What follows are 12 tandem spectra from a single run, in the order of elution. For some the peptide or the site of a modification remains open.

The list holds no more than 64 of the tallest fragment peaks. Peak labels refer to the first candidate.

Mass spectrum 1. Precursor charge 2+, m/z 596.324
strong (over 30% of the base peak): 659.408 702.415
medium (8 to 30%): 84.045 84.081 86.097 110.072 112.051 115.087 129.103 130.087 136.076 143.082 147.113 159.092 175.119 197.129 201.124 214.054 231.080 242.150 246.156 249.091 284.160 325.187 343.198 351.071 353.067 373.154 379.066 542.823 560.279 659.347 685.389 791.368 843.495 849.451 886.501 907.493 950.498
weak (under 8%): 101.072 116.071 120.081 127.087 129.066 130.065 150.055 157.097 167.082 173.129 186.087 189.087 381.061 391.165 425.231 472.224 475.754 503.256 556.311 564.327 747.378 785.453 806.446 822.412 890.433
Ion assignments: 147.113 -> y1 +K | 702.415 -> y6 | 849.451 -> y7 +M(ox) | 425.231 -> y7^2 | 950.498 -> y8 +T | 475.754 -> y8^2 | 143.082 -> b2 +AA | 242.150 -> b3 +V | 343.198 -> b4 +T | 129.103 -> y1-H2O | 130.087 -> y1-NH3 | 685.389 -> y6-NH3 | 785.453 -> y7-CH4SO | 886.501 -> y8-CH4SO | 325.187 -> b4-H2O | 472.224 -> b5-H2O | 115.087 -> a2 | 564.327 -> p-CH4SO^2 | 556.311 -> int PSSK(carb)L | 84.081 -> immonium K-NH3 | 86.097 -> immonium L/I
Sequences that fit:
#1 AAVTM(ox)PSSK(carb)LK | 85%
Molecular formula: C50H90N14O17S; Explained intensity: 43%; Bond coverage: 5 of 10

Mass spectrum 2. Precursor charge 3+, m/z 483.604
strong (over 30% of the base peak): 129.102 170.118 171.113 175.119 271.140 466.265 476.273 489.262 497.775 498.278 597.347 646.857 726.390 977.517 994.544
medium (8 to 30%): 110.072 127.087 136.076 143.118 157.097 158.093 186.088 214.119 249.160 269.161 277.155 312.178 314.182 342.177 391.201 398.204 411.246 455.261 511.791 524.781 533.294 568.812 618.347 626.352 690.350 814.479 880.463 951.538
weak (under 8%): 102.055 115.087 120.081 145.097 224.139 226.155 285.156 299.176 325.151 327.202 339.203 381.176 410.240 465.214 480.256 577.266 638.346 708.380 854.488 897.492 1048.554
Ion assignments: 175.119 -> y1 +R | 312.178 -> y2 +H | 411.246 -> y3 +V | 498.278 -> y4 +S | 597.347 -> y5 +V | 299.176 -> y5^2 | 726.390 -> y6 +E | 854.488 -> y7 +K | 511.791 -> y9^2 +AP | 568.812 -> y10^2 +N | 618.347 -> y11^2 +V | 646.857 -> y12^2 +G | 157.097 -> b1 +(carb)-I | 214.119 -> b2 +G | 158.093 -> y1-NH3 | 708.380 -> y6-H2O | 638.346 -> y12-NH3^2 | 480.256 -> b5-H2O | 129.102 -> a1 | 186.088 -> int NA | 226.155 -> int PK | 271.140 -> int GVN | 285.156 -> int VNA | 342.177 -> int GVNA | 102.055 -> immonium E | 110.072 -> immonium H
Sequences that fit:
#1 (carb)-IGVNAPKEVSVHR | 85%
Molecular formula: C62H105N21O19; Explained intensity: 46%; Bond coverage: 11 of 12

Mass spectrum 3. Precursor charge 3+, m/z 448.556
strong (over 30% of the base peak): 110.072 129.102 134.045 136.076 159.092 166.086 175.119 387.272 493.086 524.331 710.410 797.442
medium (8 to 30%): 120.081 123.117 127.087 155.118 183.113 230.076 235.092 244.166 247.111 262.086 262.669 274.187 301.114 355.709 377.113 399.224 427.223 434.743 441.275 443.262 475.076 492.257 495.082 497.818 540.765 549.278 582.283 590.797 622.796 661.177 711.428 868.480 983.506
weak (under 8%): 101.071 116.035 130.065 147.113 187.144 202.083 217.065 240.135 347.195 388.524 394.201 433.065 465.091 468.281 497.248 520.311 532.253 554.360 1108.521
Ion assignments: 175.119 -> y1 +R | 274.187 -> y2 +V | 387.272 -> y3 +L | 524.331 -> y4 +H | 262.669 -> y4^2 | 710.410 -> y5 +W | 355.709 -> y5^2 | 797.442 -> y6 +S | 399.224 -> y6^2 | 868.480 -> y7 +A | 434.743 -> y7^2 | 983.506 -> y8 +D | 492.257 -> y8^2 | 549.278 -> y9^2 +N | 622.796 -> y10^2 +M(ox) | 247.111 -> b2 +VM(ox) | 347.195 -> y5-NH3^2 | 540.765 -> y9-NH3^2 | 590.797 -> y10-CH4SO^2 | 183.113 -> b2-CH4SO | 427.223 -> p-CH4SO^3 | 202.083 -> int ND-CO | 230.076 -> int ND | 262.086 -> int M(ox)N | 301.114 -> int NDA | 377.113 -> int M(ox)ND | 110.072 -> immonium H | 159.092 -> immonium W
Sequences that fit:
#1 VM(ox)NDASWHLVR | 99%
Molecular formula: C58H90N18O17S; Explained intensity: 53%; Bond coverage: 10 of 10; Cleavage: one end was not made by the enzyme

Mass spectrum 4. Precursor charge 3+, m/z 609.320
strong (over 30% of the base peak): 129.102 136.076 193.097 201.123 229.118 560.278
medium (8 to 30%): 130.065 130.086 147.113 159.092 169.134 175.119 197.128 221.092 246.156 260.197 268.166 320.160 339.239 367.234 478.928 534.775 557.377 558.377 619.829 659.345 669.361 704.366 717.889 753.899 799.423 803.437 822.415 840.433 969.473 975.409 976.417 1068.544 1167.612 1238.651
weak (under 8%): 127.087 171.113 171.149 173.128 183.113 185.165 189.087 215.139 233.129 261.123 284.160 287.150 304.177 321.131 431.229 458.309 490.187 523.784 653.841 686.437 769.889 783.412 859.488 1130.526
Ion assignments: 147.113 -> y1 +K | 260.197 -> y2 +I | 859.488 -> y8 | 653.841 -> y12^2 | 704.366 -> y13^2 +T | 753.899 -> y14^2 +V | 803.437 -> y15^2 +V | 221.092 -> b2 +GY | 320.160 -> b3 +V | 129.102 -> y1-H2O | 130.086 -> y1-NH3 | 193.097 -> a2 | 136.076 -> immonium Y
Sequences that fit:
#1 GYVVTN(-nh3)NHVVDNATVIK | 20%
#2 GYVVTNN(-nh3)HVVDNATVIK | 20%

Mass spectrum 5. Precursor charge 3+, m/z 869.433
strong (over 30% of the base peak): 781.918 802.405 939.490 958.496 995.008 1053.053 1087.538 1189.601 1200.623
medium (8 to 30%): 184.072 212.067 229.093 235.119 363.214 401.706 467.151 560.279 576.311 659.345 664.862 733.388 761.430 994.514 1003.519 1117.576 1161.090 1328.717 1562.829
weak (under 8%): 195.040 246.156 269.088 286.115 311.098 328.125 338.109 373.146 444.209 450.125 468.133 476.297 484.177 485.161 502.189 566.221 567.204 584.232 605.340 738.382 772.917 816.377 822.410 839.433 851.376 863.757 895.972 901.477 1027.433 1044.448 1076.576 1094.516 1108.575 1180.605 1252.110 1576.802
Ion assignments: 576.311 -> y5 | 802.405 -> y7 +PE | 401.706 -> y7^2 | 901.477 -> y8 +V | 958.496 -> y9 +G | 1087.538 -> y10 +E | 1200.623 -> y11 +I | 1328.717 -> y12 +K | 664.862 -> y12^2 | 733.388 -> y13^2 +H | 1562.829 -> y14 +P | 781.918 -> y14^2 | 839.433 -> y15^2 +D | 895.972 -> y16^2 +L | 939.490 -> y17^2 +S | 1003.519 -> y18^2 +Q | 1053.053 -> y19^2 +V | 1117.576 -> y20^2 +E | 1161.090 -> y21^2 +S | 1189.601 -> y22^2 +G | 229.093 -> b2 +NN | 286.115 -> b3 +G | 373.146 -> b4 +S | 502.189 -> b5 +E | 772.917 -> y14-H2O^2 | 994.514 -> y18-H2O^2 | 995.008 -> y18-NH3^2 | 1108.575 -> y20-H2O^2 | 1180.605 -> y22-H2O^2 | 212.067 -> b2-NH3 | 269.088 -> b3-NH3 | 484.177 -> b5-H2O | 485.161 -> b5-NH3 | 584.232 -> b6-NH3 | 1027.433 -> b10-NH3 | 863.757 -> p-NH3^3 | 235.119 -> int PH | 363.214 -> int PHK | 444.209 -> int SEVQ | 476.297 -> int PHKI | 605.340 -> int PHKIE
Sequences that fit:
#1 NNGSEVQSLDPHKIEGVPESNVSR(me) | 65%
#2 NNGSEVQSLDPHKIEGVPE(me)SNVSR | 20%

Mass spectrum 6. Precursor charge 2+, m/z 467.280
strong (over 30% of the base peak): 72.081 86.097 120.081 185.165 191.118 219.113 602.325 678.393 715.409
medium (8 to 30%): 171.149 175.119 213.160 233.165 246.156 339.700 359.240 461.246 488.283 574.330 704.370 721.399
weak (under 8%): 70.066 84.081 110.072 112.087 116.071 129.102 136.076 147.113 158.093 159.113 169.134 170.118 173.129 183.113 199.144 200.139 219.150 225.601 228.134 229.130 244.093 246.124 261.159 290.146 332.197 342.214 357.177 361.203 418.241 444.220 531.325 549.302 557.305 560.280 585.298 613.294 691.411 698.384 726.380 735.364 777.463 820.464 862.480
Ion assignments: 175.119 -> y1 +R | 290.146 -> y2 +D | 461.246 -> y3 +K(carb) | 574.330 -> y4 +L | 721.399 -> y5 +F | 361.203 -> y5^2 | 820.464 -> y6 +V | 213.160 -> b2 +LV | 158.093 -> y1-NH3 | 444.220 -> y3-NH3 | 557.305 -> y4-NH3 | 704.370 -> y5-NH3 | 342.214 -> b3-H2O | 185.165 -> a2 | 233.165 -> int FL-CO | 261.159 -> int FL | 531.325 -> int VFLK(carb) | 72.081 -> immonium V | 86.097 -> immonium L/I | 112.087 -> immonium R-NH3 | 120.081 -> immonium F
Sequences that fit:
#1 LVFLK(carb)DR | 90%
Molecular formula: C43H72N12O11; Explained intensity: 50%; Bond coverage: 6 of 6

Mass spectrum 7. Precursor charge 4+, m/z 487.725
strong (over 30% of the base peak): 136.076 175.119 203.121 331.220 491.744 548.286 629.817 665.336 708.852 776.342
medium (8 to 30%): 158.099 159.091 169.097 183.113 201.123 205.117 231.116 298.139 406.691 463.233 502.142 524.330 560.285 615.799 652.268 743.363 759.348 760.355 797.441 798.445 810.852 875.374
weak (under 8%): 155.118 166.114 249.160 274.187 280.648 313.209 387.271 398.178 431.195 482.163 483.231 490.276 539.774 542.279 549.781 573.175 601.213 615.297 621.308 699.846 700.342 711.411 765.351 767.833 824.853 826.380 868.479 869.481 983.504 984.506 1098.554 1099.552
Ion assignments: no ion series assigned
Sequences that fit: none found

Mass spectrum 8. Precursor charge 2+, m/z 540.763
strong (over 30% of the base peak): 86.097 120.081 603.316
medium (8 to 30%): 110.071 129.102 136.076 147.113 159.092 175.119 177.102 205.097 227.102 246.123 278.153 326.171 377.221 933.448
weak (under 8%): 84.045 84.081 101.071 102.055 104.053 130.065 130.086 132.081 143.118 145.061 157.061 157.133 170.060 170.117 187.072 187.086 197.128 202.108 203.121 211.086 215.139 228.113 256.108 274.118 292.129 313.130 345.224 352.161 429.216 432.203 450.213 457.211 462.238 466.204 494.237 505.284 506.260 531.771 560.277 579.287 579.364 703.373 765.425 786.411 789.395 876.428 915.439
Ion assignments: 147.113 -> y1 +K | 278.153 -> y2 +M | 377.221 -> y3 +V | 506.260 -> y4 +E | 603.316 -> y5 +P | 789.395 -> y6 +W | 876.428 -> y7 +S | 933.448 -> y8 +G | 205.097 -> b2 +FG | 292.129 -> b3 +S | 129.102 -> y1-H2O | 130.086 -> y1-NH3 | 915.439 -> y8-H2O | 187.086 -> b2-H2O | 274.118 -> b3-H2O | 177.102 -> a2 | 145.061 -> int GS | 227.102 -> int PE | 326.171 -> int PEV | 457.211 -> int PEVM | 84.045 -> immonium E-H2O | 84.081 -> immonium K-NH3 | 102.055 -> immonium E | 104.053 -> immonium M | 120.081 -> immonium F | 159.092 -> immonium W
Sequences that fit:
#1 FGSWPEVMK | 99%
Molecular formula: C51H73N11O13S; Explained intensity: 66%; Bond coverage: 8 of 8; Cleavage: one end was not made by the enzyme

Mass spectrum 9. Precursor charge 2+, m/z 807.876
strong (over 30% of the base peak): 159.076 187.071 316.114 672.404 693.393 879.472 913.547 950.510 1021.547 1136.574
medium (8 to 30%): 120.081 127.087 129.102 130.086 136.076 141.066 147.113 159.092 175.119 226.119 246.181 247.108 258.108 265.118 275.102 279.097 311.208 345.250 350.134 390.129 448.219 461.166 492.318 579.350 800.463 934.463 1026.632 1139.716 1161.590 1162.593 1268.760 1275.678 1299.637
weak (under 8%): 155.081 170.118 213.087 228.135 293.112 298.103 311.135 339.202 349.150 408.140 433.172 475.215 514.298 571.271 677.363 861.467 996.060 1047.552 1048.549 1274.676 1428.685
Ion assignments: no ion series assigned
Sequences that fit: none found

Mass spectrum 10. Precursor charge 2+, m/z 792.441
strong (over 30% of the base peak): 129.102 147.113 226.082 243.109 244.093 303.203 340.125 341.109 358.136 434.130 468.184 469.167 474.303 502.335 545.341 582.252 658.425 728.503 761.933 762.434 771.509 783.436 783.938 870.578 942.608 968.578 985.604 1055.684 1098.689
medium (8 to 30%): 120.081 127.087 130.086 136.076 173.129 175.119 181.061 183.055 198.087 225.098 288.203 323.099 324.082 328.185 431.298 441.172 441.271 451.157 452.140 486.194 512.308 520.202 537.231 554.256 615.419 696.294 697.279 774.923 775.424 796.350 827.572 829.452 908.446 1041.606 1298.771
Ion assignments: 147.113 -> y1 +K | 303.203 -> y3 +GV | 474.303 -> y4 +K(carb) | 545.341 -> y5 +A | 658.425 -> y6 +L | 771.509 -> y7 +L | 870.578 -> y8 +V | 985.604 -> y9 +D | 1098.689 -> y10 +I | 243.109 -> b2 +QN | 358.136 -> b3 +D | 486.194 -> b4 +Q | 129.102 -> y1-H2O | 130.086 -> y1-NH3 | 968.578 -> y9-NH3 | 225.098 -> b2-H2O | 226.082 -> b2-NH3 | 340.125 -> b3-H2O | 341.109 -> b3-NH3 | 468.184 -> b4-H2O | 469.167 -> b4-NH3 | 582.252 -> b5-NH3 | 696.294 -> b6-H2O | 697.279 -> b6-NH3 | 796.350 -> b7-NH3 | 908.446 -> b8-H2O | 783.436 -> p-H2O^2 | 244.093 -> int DQ | 328.185 -> int IDV | 441.271 -> int IDVL | 783.938 -> p-H2O^2 isotope
Sequences that fit:
#1 QNDQIDVLLAK(carb)GVK | 90%
Molecular formula: C68H118N20O23; Explained intensity: 60%; Bond coverage: 11 of 13

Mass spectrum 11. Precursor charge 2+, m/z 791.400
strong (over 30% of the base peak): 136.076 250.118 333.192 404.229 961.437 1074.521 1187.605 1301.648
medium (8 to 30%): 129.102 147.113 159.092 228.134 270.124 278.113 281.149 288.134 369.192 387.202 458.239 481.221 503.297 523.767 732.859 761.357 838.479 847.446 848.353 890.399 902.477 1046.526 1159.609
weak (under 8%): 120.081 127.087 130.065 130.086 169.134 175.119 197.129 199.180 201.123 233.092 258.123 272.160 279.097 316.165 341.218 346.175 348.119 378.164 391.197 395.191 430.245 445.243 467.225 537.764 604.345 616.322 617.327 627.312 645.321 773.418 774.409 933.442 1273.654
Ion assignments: 281.149 -> y2 +YV | 395.191 -> y3 +N | 228.134 -> b3 +IGG | 761.357 -> b7 | 890.399 -> b8 +E | 961.437 -> b9 +A | 481.221 -> b9^2 | 1074.521 -> b10 +I | 537.764 -> b10^2 | 1187.605 -> b11 +I | 1301.648 -> b12 +N | 732.859 -> b13^2 +Y | 378.164 -> y3-NH3 | 933.442 -> a9 | 1046.526 -> a10 | 1159.609 -> a11 | 1273.654 -> a12 | 250.118 -> int NY-CO | 278.113 -> int NY | 341.218 -> int IIN | 391.197 -> int INY | 120.081 -> immonium F | 136.076 -> immonium Y
Sequences that fit:
#1 IGGDRFDEAIINYV | 99%
Molecular formula: C71H108N18O23; Explained intensity: 59%; Bond coverage: 8 of 13; Cleavage: one end was not made by the enzyme

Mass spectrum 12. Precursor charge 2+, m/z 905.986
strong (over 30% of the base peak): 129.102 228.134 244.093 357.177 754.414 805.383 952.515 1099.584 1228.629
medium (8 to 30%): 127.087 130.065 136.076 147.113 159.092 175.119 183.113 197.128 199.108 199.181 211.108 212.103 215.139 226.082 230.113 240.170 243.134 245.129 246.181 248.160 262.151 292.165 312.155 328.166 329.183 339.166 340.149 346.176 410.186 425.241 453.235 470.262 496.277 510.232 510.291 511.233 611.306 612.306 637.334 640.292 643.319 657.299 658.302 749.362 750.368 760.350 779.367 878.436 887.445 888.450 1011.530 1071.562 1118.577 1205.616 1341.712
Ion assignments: 246.181 -> y2 +KV | 510.291 -> y4 +TY | 754.414 -> y6 +PF | 952.515 -> y8 +PT | 1099.584 -> y9 +F | 1228.629 -> y10 +E | 1341.712 -> y11 +L | 228.134 -> b2 +LN | 357.177 -> b3 +E | 470.262 -> b4 +L | 211.108 -> b2-NH3 | 339.166 -> b3-H2O | 340.149 -> b3-NH3 | 453.235 -> b4-NH3 | 329.183 -> a3 | 199.108 -> int PT | 215.139 -> int EL-CO | 226.082 -> int NE-H2O | 243.134 -> int EL | 244.093 -> int NE | 245.129 -> int FP | 292.165 -> int YK | 328.166 -> int FPT-H2O | 346.176 -> int FPT | 637.334 -> int PFTYK | 136.076 -> immonium Y
Sequences that fit:
#1 LNELLEFPTPFTYKV | 99%
Molecular formula: C88H131N17O24; Explained intensity: 54%; Bond coverage: 9 of 14; Cleavage: one end was not made by the enzyme

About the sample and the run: Proteolysis: trypsin. The mass spectrometer used was Q Exactive HF, with HCD as the fragmentation method.